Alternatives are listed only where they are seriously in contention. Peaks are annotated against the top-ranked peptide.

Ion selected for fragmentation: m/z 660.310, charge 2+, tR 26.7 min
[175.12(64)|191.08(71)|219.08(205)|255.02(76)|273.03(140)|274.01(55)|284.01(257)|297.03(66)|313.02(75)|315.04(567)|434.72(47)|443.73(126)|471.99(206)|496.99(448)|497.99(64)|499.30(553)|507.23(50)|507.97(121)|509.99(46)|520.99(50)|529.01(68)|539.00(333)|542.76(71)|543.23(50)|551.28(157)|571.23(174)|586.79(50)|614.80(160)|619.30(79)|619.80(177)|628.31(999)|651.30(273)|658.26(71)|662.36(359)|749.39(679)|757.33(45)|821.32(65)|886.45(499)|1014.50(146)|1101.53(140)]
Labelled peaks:
175.12 y1+
191.08 a2+
219.08 b2+
434.72 y7-H2O++
443.73 y7++
499.30 y4+
507.23 b9-H2O++
542.76 y9-NH3++
543.23 a5+
551.28 y9++
571.23 b5+
586.79 y10++
628.31 precursor-CH4SO++
651.30 precursor-H2O++
658.26 b6+
662.36 y5+
749.39 y6+
821.32 b7+
886.45 y7+
1014.50 y8+
1101.53 y9+
First choice: M(+15.99)ASQHSYPLNR
Confidence: 0.99
Theoretical neutral mass: 1318.6088 Da
Bond coverage: 8 of 10
Protein: Protein chibby homolog 2 (CBY2, Q8NA61)
Precursor neutral mass: 1318.605 Da

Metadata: Organism: Homo sapiens. Proteins were digested with trypsin. Fragmentation by HCD.